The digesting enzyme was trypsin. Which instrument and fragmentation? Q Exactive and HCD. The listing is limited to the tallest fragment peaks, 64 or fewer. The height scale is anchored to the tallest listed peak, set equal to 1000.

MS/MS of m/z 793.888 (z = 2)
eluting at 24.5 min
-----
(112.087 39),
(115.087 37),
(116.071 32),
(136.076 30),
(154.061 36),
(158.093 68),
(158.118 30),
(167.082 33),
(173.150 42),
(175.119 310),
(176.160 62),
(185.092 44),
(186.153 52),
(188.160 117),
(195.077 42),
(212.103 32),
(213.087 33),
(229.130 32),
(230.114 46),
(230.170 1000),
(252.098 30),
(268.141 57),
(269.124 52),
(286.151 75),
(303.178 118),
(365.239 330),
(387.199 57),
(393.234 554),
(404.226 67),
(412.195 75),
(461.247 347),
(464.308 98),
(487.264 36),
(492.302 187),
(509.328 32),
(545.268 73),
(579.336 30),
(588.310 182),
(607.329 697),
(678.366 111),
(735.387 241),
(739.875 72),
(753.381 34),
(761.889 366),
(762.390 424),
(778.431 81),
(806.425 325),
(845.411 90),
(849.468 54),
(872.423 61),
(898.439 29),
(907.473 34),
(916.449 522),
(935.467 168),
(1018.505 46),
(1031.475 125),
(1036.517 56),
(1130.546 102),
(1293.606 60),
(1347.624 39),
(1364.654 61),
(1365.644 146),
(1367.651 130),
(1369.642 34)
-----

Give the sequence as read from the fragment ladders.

Taking the precursor at m/z 793.888 with its charge of 2+, we get a neutral mass of 1585.761 Da.

y-ion ladder, read starting at the C-terminus, from H2O plus a proton (19.018):
y1 175.119: +156.101 = R
y2 303.178: +128.059 = Q
y3 404.226: +101.048 = T
Gap between the last y ion and the whole peptide (MH+): 1182.54 = an open gap

Start at 1.007 (a proton) and follow the b series from the N-terminus:
b1 393.234: +392.227 = Y with the terminal +229.16
b2 492.302: +99.068 = V
b3 607.329: +115.027 = D
b4 678.366: +71.037 = A
b5 735.387: +57.021 = G
b6 806.425: +71.038 = A
b7 935.467: +129.042 = E
b8 1036.517: +101.050 = T

Given the precursor mass, the b ion at 1036.517 and the y ion at 404.226 break bonds that are 147.03 apart: M(+15.99)

Peptide: (tmt)-YVDAGAETM(ox)TQR | calculated mass: 1585.761 Da.

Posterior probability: 99%
Fragment matches:
imm(R-NH3)	112.09
imm(Y)	136.08
y1-NH3	158.09
y1	175.12
internal TQ-H2O	212.10
internal TQ	230.11
whole tag	230.17
y2-NH3	286.15
y2	303.18
a1	365.24
y3-NH3	387.20
b1	393.23
y3	404.23
a2	464.31
y4-CH4SO	487.26
b2	492.30
a3	579.34
y5-CH4SO	588.31
b3	607.33
b4	678.37
b5	735.39
prec-CH4SO++	761.89
prec-CH4SO++ M+1	762.39
a6	778.43
b6	806.43
y8-CH4SO	845.41
a7	907.47
y9-CH4SO	916.45
b7	935.47
b8-H2O	1018.51
y10-CH4SO	1031.48
b8	1036.52
y11-CH4SO	1130.55